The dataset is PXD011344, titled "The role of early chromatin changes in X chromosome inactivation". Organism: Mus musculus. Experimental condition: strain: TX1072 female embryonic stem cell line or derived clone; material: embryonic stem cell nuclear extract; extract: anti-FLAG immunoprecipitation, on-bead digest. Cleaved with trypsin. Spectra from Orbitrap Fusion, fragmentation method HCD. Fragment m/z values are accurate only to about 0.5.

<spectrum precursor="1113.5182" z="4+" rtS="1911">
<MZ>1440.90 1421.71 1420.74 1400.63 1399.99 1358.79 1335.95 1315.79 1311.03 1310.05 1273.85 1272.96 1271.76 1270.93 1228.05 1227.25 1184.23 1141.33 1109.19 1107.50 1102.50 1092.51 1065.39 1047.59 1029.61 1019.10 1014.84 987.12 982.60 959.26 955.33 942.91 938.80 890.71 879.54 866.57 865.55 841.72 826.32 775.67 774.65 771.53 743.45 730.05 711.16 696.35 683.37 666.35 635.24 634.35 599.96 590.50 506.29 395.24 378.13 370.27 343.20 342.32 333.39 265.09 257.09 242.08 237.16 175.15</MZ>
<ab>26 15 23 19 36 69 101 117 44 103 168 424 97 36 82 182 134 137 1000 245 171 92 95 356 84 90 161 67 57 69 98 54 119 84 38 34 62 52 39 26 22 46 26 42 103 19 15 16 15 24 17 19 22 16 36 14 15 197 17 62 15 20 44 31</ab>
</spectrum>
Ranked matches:
1) TYLQQHEETPASHEKEGYHQLNAGIEGCCSGIQEPPRASR - 90%
Modified residues: none
Chemical formula: C187H288N58O65S2
Calculated mass: 4450.0455 Da
Error: -0.4 ppm
Intensity explained: 32%
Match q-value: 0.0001
Species: Mus musculus
Precursor neutral mass: 4450.044 Da
Residues whose order the peaks leave open: T1-Y2, E7-K15, E16-Y18, H19-E34, P35-R37, A38-S39
Annotated peaks: 175.15 y1, 237.16 a2, 265.09 b2, 333.39 y3, 342.32 y6(2+), 378.13 b3, 506.29 b4, 634.35 b5, 743.45 a6, 771.53 b6, 890.71 b15(2+), 1029.61 b8 or y20(2+), 1065.39 b18(2+), 1109.19 p-H2O(4+), 1358.79 y37(3+)